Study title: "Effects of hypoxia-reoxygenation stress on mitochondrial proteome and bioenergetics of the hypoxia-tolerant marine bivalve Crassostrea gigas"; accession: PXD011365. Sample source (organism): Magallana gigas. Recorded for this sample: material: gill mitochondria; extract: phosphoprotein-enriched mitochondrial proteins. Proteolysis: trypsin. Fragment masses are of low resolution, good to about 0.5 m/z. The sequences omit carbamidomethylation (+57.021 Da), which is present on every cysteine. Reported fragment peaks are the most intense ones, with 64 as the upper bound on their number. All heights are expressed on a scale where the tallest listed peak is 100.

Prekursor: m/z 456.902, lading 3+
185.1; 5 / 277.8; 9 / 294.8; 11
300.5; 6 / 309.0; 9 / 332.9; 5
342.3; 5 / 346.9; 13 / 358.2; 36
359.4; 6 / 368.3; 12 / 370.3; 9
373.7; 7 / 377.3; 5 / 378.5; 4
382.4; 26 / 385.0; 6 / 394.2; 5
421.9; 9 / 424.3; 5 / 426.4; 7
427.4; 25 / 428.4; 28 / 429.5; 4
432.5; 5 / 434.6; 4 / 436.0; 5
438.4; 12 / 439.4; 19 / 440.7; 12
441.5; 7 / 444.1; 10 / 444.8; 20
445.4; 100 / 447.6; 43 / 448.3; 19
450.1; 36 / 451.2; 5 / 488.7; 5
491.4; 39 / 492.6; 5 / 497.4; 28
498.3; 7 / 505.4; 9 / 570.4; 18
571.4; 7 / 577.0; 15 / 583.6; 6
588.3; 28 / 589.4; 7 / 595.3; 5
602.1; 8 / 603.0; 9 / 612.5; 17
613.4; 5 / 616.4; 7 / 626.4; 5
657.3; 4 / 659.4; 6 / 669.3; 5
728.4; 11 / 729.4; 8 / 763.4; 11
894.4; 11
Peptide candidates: {"ESGNKPPAMVPNK": "almost certain, 99%"}
Mods: none
Calculated monoisotopic mass: 1367.6867 Da
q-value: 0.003
Measured neutral mass: 1367.684 Da
Peak assignments:
ion	m/z
b9-H2O²⁺	447.6
y9²⁺	491.4
y3	358.2
y5	588.3
b10-H2O²⁺	497.4
b8-H2O²⁺	382.4
y8²⁺	427.4
y11²⁺	577.0
b7-H2O²⁺	346.9
y5²⁺	294.8
b9-H2O	894.4
b8-H2O	763.4
b12-H2O²⁺	603.0
y5 isotope	589.4
y6	659.4
y3 isotope	359.4
b6-H2O	595.3